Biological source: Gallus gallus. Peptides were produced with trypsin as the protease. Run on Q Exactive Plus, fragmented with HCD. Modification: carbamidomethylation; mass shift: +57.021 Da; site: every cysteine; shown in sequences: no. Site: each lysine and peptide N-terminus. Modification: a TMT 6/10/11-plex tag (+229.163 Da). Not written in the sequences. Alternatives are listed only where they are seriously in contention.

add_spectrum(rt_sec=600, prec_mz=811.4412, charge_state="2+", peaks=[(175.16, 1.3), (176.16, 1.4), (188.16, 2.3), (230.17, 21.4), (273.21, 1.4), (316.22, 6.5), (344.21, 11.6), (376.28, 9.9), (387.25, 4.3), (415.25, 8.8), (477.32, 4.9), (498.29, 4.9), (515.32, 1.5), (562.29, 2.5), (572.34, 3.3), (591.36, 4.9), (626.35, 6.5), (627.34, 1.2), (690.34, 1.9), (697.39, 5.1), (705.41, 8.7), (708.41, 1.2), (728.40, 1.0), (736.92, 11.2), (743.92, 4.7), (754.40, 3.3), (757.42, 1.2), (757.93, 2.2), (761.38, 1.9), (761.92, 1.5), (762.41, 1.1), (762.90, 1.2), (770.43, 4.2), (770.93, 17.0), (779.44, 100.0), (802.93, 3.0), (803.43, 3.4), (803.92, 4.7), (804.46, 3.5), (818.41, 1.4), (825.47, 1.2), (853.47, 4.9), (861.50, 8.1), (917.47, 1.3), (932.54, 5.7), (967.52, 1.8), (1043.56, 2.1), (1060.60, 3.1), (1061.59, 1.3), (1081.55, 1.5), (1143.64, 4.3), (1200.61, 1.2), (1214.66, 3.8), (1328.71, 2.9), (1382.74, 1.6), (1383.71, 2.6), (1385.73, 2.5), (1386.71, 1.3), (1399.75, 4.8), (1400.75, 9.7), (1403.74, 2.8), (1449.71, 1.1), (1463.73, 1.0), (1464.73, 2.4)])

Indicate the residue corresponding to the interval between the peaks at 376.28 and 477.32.
Gap 101.04: threonine (T), residue mass 101.05.

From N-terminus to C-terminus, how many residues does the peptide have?
Residues: 11.

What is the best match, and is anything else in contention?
{"NAM(+15.99)QAGVNNTK": "99%"}

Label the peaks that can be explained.
376.28 is y1, 477.32 is y2, 591.36 is y3, 705.41 is y4, 861.50 is y6, 932.54 is y7, 1060.60 is y8, 344.21 is b1, 415.25 is b2, 562.29 is b3, 690.34 is b4, 761.38 is b5, 818.41 is b6, 917.47 is b7, 1043.56 is y8-NH3, 1143.64 is y9-CH4SO, 498.29 is b3-CH4SO, 626.35 is b4-CH4SO, 697.39 is b5-CH4SO, 754.40 is b6-CH4SO, 853.47 is b7-CH4SO, 967.52 is b8-CH4SO, 316.22 is a1, 387.25 is a2, 779.44 is p-CH4SO^2, 802.93 is p-NH3^2, 230.17 is tag ion, 803.43 is p-NH3^2 iso1